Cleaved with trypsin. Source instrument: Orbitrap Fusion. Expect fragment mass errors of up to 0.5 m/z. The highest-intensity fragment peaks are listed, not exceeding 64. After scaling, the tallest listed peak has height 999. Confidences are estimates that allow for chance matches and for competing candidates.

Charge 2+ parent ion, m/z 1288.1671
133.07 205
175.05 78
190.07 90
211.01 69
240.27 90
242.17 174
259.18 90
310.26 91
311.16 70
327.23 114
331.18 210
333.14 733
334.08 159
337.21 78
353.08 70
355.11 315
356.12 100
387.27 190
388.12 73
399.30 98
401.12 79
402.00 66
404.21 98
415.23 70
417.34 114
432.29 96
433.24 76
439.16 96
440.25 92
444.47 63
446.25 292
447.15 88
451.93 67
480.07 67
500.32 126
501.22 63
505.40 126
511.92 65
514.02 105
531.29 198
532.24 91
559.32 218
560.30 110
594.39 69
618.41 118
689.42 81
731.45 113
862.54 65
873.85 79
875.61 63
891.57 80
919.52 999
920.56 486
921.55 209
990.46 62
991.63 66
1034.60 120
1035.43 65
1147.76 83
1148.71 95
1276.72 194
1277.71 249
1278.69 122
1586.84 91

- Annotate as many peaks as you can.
  175.05 (y1+); 259.18 (y2-NH3+); 333.14 (b3+); 387.27 (y3-NH3+); 404.21 (y3+); 446.25 (b4+); 447.15 (b4+ M+1); 505.40 (y4+); 531.29 (a5+); 559.32 (b5+); 618.41 (y5+); 731.45 (y6+); 862.54 (y7+); 891.57 (b8+); 919.52 (y8+); 920.56 (y8+ M+1); 990.46 (b9+); 1034.60 (y9+); 1035.43 (y9+ M+1); 1147.76 (y10+); 1276.72 (y11+)

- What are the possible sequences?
  DGC(cam)LLFGQVPLVEIDGMLLTQTR
P(correct): 99%

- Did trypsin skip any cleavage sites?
  Zero.

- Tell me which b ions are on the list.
  b3, b4, b5, b8 and b9.

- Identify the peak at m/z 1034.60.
  The peak at m/z 1034.60 comes from y9+, that is, the last 9 residues (DGMLLTQTR), charge 1+.

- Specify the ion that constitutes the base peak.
  At m/z 919.52: y8+, corresponding to the last 8 residues (GMLLTQTR), charge 1+.